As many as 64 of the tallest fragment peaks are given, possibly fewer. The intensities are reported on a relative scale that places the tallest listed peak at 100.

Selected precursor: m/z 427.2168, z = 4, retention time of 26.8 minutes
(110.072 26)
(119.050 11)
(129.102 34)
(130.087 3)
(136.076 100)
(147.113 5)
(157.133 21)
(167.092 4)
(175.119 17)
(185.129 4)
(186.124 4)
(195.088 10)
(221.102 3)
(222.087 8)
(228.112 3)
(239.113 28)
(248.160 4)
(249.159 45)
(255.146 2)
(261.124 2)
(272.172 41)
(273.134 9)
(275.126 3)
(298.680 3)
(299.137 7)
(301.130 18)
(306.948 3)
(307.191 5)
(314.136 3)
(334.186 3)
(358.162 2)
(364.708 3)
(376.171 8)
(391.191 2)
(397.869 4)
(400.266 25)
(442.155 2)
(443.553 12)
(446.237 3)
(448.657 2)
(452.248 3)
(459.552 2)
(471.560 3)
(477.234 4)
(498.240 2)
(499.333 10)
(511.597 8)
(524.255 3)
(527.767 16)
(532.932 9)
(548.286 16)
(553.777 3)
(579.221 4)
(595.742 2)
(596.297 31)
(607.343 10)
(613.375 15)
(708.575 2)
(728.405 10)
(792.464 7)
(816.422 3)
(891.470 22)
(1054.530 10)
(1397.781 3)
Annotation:
- 175.119: y_1 +R
- 272.172: y_2 +P
- 400.266: y_3 +K
- 499.333: y_4 +V
- 613.375: y_5 +N
- 307.191: y_5^2
- 728.405: y_6 +D
- 364.708: y_6^2
- 891.470: y_7 +Y
- 446.237: y_7^2
- 1054.530: y_8 +Y
- 527.767: y_8^2
- 596.297: y_9^2 +H
- 397.869: y_9^3
- 443.553: y_10^3 +H
- 477.234: y_11^3 +T
- 255.146: y_2-17
- 298.680: y_5-17^2
- 595.742: b_9-17^2
- 249.159: a_2
- 221.102: int. TH-18
- 239.113: int. TH
- 273.134: int. HY-28
- 275.126: int. HH
- 301.130: int. HY
- 358.162: int. THH-18
- 376.171: int. THH
- 579.221: int. HYYD
- 110.072: imm H
- 136.076: imm Y
Rank 1: YITHHYYDNVKPR
Estimated confidence: 0.99
Modified residues: none; Elemental formula: C79H112N22O21; Theoretical neutral mass: 1704.8372 Da; Share of listed intensity explained: 70%; Backbone bonds with an ion: 11 of 12; Organism: Homo sapiens; Measured neutral mass: 1704.838 Da; Order taken from the database: Y1-I2

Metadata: The sample comes from Homo sapiens. Fragmentation = HCD.